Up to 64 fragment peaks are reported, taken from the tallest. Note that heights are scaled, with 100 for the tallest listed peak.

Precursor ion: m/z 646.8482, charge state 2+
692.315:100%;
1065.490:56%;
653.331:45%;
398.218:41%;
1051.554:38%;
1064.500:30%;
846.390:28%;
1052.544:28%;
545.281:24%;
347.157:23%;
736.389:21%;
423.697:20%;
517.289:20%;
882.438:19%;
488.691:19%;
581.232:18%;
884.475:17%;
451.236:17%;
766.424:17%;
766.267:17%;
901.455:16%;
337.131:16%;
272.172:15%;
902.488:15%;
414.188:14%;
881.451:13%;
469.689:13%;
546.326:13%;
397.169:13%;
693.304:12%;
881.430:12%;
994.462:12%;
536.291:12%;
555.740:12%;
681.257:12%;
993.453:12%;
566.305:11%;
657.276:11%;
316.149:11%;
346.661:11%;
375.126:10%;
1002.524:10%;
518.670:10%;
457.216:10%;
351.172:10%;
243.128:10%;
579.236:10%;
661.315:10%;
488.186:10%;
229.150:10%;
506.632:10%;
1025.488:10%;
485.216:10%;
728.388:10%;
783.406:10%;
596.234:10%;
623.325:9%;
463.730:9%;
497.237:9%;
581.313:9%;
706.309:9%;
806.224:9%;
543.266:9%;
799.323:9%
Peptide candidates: {"LQGLDLSFFPR": "90%"}
Modified residues: none; Formula: C61H93N15O16; Precursor mass error: -8.2 ppm; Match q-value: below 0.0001; Precursor neutral mass: 1291.682 Da; Peptide ends: one end was not made by the enzyme
Peak assignments:
692.315:100% n/a;
1065.490:56% n/a;
653.331:45% n/a;
398.218:41% n/a;
1051.554:38% y(9);
1064.500:30% n/a;
846.390:28% n/a;
1052.544:28% n/a;
545.281:24% n/a;
347.157:23% n/a;
736.389:21% n/a;
423.697:20% n/a;
517.289:20% n/a;
882.438:19% n/a;
488.691:19% n/a;
581.232:18% n/a;
884.475:17% n/a;
451.236:17% n/a;
766.424:17% y(6);
766.267:17% n/a;
901.455:16% n/a;
337.131:16% n/a;
272.172:15% y(2);
902.488:15% n/a;
414.188:14% n/a;
881.451:13% y(7);
469.689:13% n/a;
546.326:13% n/a;
397.169:13% n/a;
693.304:12% n/a;
881.430:12% n/a;
994.462:12% n/a;
536.291:12% n/a;
555.740:12% n/a;
681.257:12% n/a;
993.453:12% n/a;
566.305:11% y(4);
657.276:11% n/a;
316.149:11% n/a;
346.661:11% n/a;
375.126:10% n/a;
1002.524:10% n/a;
518.670:10% n/a;
457.216:10% n/a;
351.172:10% n/a;
243.128:10% n/a;
579.236:10% n/a;
661.315:10% n/a;
488.186:10% n/a;
229.150:10% n/a;
506.632:10% n/a;
1025.488:10% n/a;
485.216:10% n/a;
728.388:10% n/a;
783.406:10% n/a;
596.234:10% n/a;
623.325:9% n/a;
463.730:9% n/a;
497.237:9% n/a;
581.313:9% n/a;
706.309:9% n/a;
806.224:9% n/a;
543.266:9% n/a;
799.323:9% n/a

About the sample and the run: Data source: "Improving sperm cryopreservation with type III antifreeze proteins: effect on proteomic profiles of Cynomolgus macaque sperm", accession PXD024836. The sample: organism: Macaca fascicularis; material: sperm. The protease used was trypsin. Recorded on timsTOF Pro.